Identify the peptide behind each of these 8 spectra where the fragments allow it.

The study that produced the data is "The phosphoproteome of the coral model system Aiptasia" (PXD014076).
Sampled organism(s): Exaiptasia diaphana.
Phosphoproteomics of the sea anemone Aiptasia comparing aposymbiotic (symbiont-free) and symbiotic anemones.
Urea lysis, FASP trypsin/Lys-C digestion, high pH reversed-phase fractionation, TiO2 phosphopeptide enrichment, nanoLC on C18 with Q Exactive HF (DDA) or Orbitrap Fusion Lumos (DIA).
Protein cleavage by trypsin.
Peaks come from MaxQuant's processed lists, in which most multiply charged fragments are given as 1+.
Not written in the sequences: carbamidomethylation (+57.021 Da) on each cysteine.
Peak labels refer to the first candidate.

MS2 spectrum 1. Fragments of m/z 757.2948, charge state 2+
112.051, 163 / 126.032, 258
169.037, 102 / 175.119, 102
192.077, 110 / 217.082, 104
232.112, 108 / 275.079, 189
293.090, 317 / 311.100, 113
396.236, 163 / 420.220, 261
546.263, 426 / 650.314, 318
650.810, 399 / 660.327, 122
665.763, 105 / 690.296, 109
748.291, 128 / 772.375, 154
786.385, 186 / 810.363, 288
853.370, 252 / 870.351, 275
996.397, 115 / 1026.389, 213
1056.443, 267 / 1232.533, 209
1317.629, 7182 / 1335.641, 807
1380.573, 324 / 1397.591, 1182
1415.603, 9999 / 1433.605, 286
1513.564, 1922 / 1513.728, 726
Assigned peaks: y1 +R 175.119; y4 +GST 420.220; b7 870.351; y6-98 546.263; b4-98 396.236; b7-98 772.375; b9-98 996.397; precursor-18(2+) 748.291
Sequence: LRGS[Phospho]FNDGS[Phospho]GSTR
ID confidence: fairly high
Calculated monoisotopic mass: 1512.5760 Da

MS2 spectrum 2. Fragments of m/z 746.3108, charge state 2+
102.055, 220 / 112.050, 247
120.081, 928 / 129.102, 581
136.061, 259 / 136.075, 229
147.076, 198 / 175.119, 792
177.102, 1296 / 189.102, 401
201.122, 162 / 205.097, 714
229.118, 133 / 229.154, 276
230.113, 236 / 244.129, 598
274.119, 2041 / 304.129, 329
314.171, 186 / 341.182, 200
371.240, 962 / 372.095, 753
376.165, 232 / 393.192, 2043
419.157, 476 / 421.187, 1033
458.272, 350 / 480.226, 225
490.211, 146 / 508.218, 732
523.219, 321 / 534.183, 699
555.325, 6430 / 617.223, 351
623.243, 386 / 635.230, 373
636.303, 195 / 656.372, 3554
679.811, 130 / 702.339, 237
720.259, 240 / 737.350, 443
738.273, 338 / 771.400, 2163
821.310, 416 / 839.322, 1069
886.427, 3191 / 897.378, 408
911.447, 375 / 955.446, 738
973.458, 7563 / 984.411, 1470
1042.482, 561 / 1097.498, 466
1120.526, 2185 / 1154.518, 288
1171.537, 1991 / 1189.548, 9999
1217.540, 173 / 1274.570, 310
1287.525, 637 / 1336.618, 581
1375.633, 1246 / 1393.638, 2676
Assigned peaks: y1 +R 175.119; y3 +PV 371.240; y4 +S 458.272; y5 +P 555.325; y6 +T 656.372; y7 +D 771.400; y8 +D 886.427; y9 +S 973.458; y10 +F 1120.526; y11 +S[Phospho] 1287.525; b2 +GF 205.097; b3 +S[Phospho] 372.095; y9-18 955.446; y11-98 1189.548; y12-98 1336.618; b3-98 274.119; b4-98 421.187; b5-98 508.218; b6-98 623.243; b7-98 738.273; b8-98 839.322; a2 177.102; imm. F 120.081
Sequence: GFS[Phospho]FSDDTPSPVR
ID confidence: high
Calculated monoisotopic mass: 1490.6079 Da | Source protein: Cytosolic purine 5'-nucleotidase (A0A913Y1I2) | Residues: 532-544

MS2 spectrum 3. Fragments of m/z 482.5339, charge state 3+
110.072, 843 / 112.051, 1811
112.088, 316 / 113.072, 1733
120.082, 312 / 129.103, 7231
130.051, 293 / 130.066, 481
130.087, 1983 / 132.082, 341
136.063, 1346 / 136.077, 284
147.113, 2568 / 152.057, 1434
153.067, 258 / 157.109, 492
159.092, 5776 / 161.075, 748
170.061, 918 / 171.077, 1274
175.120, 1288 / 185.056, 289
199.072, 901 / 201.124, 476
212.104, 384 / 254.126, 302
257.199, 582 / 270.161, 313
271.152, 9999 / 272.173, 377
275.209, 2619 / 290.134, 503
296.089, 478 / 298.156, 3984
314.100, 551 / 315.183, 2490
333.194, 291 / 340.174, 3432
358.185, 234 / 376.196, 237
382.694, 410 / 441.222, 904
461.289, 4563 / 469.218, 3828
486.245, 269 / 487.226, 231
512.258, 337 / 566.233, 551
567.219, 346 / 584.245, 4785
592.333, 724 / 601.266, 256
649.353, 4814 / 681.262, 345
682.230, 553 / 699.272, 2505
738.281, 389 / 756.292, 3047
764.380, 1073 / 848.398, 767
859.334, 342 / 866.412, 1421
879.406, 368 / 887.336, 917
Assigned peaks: y1 +K 147.113; y2 +K 275.209; y3 +W 461.289; y4 +M 592.333; y5 +G 649.353; y6 +D 764.380; y6(2+) 382.694; y7 +D 879.406; b2 +RN 271.152; y1-18 129.103; y1-17 130.087; y2-18 257.199; b2-17 254.126; b3-98 340.174; b4-98 469.218; b5-98 584.245; b6-98 699.272; b7-98 756.292; b8-98 887.336; internal WK 315.183; imm. R-17 112.088; imm. W 159.092
Sequence: RNS[Phospho]EDDGMWKK
ID confidence: high
Calculated monoisotopic mass: 1444.5806 Da

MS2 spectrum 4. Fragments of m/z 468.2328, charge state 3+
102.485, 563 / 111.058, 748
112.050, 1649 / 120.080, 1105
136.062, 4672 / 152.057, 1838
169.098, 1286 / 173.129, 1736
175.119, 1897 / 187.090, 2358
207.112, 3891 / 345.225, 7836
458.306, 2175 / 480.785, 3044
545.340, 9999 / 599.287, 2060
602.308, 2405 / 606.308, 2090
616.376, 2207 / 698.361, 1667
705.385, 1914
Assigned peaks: y1 +R 175.119; y3 +VA 345.225; y4 +I 458.306; y5 +S 545.340; y6 +A 616.376; imm. F 120.080
Sequence: QRSFS[Phospho]TASIVAR
ID confidence: low
Could also be: QRS[Phospho]FSTASIVAR (very low); QRSFST[Phospho]ASIVAR (very low)
Too few site-determining ions to place the modification firmly.
Source protein: Uncharacterized protein (A0A913XV18) | Residues: 37-48

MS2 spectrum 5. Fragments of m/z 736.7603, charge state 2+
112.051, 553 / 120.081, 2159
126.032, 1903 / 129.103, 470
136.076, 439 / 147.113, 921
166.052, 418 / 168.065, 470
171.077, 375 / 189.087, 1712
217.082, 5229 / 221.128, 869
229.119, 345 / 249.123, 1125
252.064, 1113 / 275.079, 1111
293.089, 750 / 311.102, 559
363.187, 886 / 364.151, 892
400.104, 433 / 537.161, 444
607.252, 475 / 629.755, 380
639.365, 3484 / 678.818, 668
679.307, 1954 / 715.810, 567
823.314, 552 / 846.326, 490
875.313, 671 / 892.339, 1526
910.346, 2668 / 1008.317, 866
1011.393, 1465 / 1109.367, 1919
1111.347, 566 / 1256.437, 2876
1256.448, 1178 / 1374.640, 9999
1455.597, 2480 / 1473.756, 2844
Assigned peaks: y1 +K 147.113; y3 +SE 363.187; y5 +DE 607.252; y8 +SS[Phospho]M[Oxidation] 1008.317; y9 +T 1109.367; y10 +F 1256.437; b2 +SE 217.082; b3 +F 364.151; y1-18 129.103; y7-98 823.314; y8-98 910.346; y9-98 1011.393; a2 189.087; imm. F 120.081
Sequence: SEFTSS[Phospho]M[Oxidation]DESEK
ID confidence: fairly high
Could also be: SEFTS[Phospho]SM[Oxidation]DESEK (very low)
Too few site-determining ions to place the modification firmly.
Calculated monoisotopic mass: 1471.5062 Da

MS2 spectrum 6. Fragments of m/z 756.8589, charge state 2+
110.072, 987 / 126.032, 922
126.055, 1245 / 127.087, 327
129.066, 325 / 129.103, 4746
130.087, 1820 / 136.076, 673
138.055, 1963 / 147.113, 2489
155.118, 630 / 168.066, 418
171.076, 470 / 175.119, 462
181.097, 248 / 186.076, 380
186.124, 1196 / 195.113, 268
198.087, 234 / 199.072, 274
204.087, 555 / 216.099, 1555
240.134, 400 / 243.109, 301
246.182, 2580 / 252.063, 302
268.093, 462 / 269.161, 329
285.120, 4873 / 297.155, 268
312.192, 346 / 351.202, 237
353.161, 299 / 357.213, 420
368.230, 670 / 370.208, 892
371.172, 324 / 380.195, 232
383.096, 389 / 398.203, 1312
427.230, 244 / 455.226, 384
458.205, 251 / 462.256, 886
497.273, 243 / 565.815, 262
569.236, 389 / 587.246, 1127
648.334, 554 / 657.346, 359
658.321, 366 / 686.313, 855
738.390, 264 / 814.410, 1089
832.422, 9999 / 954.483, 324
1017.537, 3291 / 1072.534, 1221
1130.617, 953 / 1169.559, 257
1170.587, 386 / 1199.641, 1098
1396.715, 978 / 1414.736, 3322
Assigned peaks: y1 +K 147.113; y2 +V 246.182; y4 +SE 462.256; y5 +W 648.334; y7 +PS 832.422; y9 +GK 1017.537; y10 +L 1130.617; y10(2+) 565.815; b2 +TN 216.099; b3 +S[Phospho] 383.096; y1-18 129.103; y1-17 130.087; y3-18 357.213; y7-18 814.410; y11-98 1199.641; y12-98(2+) 657.346; b2-18 198.087; b2-17 199.072; b3-98 285.120; b4-98 398.203; b5-98 455.226; b11-98 1169.559; internal GK 186.124; internal PSW-18 353.161; internal GKPS 370.208; internal PSW 371.172; internal PSWS 458.205; internal PSWSE 587.246; internal PSWSEV 686.313
Sequence: TNS[Phospho]LGKPSWSEVK
ID confidence: high
Calculated monoisotopic mass: 1511.7021 Da | Source protein: Beta-1-syntrophin (A0A913WUK0) | Residues: 175-187

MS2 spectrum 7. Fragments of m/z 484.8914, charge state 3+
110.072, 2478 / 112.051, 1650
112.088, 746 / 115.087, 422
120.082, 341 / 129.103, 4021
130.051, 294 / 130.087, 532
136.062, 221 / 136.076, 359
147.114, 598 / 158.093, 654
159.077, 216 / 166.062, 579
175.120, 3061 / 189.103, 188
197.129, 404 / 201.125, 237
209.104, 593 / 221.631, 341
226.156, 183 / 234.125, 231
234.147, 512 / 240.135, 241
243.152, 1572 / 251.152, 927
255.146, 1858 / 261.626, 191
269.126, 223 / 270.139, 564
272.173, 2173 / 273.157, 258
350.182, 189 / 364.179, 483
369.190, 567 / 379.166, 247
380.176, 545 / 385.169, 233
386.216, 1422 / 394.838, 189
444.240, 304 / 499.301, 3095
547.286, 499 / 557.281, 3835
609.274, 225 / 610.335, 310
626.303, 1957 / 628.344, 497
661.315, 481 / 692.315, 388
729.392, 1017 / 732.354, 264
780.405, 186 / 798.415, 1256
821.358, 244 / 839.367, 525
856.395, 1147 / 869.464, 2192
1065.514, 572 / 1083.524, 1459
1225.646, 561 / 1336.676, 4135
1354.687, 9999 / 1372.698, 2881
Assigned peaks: y1 +R 175.120; y2 +P 272.173; y3 +N 386.216; y4 +I 499.301; y5 +E 628.344; y6 +T 729.392; b3(2+) +ERR 221.631; b4 +D 557.281; y1-17 158.093; y2-17 255.146; y3-17 369.190; y5-18 610.335; y7-98 798.415; y10-98 1225.646; b2-17 269.126; b4-18(2+) 270.139; b5-98 626.303; b6-98(2+) 364.179; b7-98 856.395; b9-98 1083.524; imm. R-17 112.088
Sequence: ERRDS[Phospho]TEINPR
ID confidence: fairly high
Calculated monoisotopic mass: 1451.6518 Da | Source protein: Uncharacterized protein (A0A913YEA8) | Residues: 1320-1330

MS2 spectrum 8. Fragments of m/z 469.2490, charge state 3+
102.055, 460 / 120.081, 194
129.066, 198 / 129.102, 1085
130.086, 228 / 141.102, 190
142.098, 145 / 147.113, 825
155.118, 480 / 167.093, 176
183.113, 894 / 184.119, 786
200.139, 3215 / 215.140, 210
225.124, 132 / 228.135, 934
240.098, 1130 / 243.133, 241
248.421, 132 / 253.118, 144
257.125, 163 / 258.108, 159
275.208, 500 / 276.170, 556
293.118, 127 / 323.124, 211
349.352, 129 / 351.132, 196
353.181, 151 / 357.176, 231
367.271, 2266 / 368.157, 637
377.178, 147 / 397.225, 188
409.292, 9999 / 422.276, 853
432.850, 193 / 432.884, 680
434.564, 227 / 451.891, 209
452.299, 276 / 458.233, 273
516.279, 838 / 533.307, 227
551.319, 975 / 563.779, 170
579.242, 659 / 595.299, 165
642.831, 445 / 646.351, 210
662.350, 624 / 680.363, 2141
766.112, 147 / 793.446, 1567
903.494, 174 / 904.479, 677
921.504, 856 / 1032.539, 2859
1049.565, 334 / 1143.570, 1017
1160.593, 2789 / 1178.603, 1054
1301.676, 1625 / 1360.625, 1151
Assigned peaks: y1 +K 147.113; y2 +K 275.208; y3 +F 422.276; y4 +E 551.319; y5 +E 680.363; y6 +L 793.446; y6(2+) 397.225; y7 +Q 921.504; y8 +Q 1049.565; y9 +E 1178.603; y10(2+) +L 646.351; b2 +NL 228.135; b3 +E 357.176; y1-18 129.102; y1-17 130.086; y4-18 533.307; y5-18 662.350; y7-18 903.494; y7-17 904.479; y8-17 1032.539; y8-18(2+) 516.279; y9-18 1160.593; a2 200.139; internal LE-28 215.140; internal LE-18 225.124; internal EQ-18 240.098; internal LE 243.133; internal QQ 257.125; internal EQ 258.108; internal FK 276.170; imm. E 102.055; imm. F 120.081
Sequence: NLEQQLEEFKK
ID confidence: high
Calculated monoisotopic mass: 1404.7249 Da